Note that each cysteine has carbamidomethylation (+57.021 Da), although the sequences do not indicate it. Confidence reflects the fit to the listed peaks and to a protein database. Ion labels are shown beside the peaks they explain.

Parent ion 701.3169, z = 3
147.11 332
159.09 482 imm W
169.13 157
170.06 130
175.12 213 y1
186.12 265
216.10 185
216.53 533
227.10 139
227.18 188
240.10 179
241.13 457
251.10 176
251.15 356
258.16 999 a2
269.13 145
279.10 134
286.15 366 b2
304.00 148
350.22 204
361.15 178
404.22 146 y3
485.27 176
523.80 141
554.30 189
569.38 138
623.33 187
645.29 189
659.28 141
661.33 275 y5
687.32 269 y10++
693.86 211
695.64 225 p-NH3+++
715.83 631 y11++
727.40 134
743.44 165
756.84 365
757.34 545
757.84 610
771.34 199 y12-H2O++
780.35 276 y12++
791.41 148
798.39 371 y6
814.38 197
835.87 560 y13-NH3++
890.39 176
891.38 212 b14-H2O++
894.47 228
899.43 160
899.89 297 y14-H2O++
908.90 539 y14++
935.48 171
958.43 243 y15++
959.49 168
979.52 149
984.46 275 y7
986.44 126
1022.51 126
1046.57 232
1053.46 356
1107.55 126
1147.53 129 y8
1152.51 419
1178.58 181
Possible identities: {"WVEQEGPEYWHQETQR": 0.99}
Calculated mass: 2100.9290 Da
Bonds covered: 11 of 15
Precursor neutral mass: 2100.929 Da

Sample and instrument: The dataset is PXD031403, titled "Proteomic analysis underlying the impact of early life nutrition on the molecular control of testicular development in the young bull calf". Source species: Bos taurus. Sample details: material: testes parenchyma. Protease for the digest: trypsin. Spectra were acquired by HCD fragmentation; the instrument was Q Exactive.